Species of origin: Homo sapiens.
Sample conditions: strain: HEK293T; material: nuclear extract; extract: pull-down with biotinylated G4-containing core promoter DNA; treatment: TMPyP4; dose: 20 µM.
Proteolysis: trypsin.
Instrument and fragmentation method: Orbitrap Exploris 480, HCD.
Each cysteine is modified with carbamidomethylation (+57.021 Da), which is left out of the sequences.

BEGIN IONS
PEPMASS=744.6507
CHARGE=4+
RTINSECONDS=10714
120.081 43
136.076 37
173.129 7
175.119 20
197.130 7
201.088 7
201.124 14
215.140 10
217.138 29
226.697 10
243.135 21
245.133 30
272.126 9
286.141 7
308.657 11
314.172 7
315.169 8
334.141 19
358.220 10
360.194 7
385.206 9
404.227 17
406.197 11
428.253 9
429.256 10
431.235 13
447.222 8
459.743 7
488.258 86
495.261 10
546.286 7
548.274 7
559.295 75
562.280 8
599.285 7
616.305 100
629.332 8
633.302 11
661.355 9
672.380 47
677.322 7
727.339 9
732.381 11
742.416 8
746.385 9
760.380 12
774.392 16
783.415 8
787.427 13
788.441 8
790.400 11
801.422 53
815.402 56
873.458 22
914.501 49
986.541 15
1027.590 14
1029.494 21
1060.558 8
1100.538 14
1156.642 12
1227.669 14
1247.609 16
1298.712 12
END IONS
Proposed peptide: ISVGAPVYMAAVIEYLAAEILELAGNAAR
Posterior probability: 99%
PTMs: none
Precursor mass error: -3.4 ppm
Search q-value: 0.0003
Protein match: Core histone macro-H2A.2 (MACROH2A2, Q9P0M6)
Position in protein: 41-69
Neutral mass: 2974.574 Da
Residues the ladder does not order: I1-S2, V3-A5, P6-A11, V12-L16, N26-A28
Identified fragments: Y immonium at 136.076; a2 at 173.129; y1 at 175.119; int. PV at 197.130; int. AE at 201.088; b2 at 201.124; int. IE-CO at 215.140; int. IE at 243.135; int. AAE at 272.126; int. AEI at 314.172; int. SVGA at 315.169; int. PVY at 360.194; int. LAAE at 385.206; int. IEY at 406.197; b5 at 428.253; y4 at 431.235; y5 at 488.258; y6 at 559.295; y7 at 672.380; y8-H2O at 783.415; y8 at 801.422; y9 at 914.501; y10 at 1027.590; b11 at 1060.558; y11 at 1156.642; y12 at 1227.669; y13 at 1298.712
Further peaks fit a co-eluting peptide: MLIAMVDVIFADVAQPDQTR [z=3] - b2 at 245.133; y3 at 404.227; b4 at 429.256; y5 at 616.305; b7 at 774.392; y7 at 815.402; b8 at 873.458; b9 at 986.541; y9 at 1029.494; y10 at 1100.538; y11 at 1247.609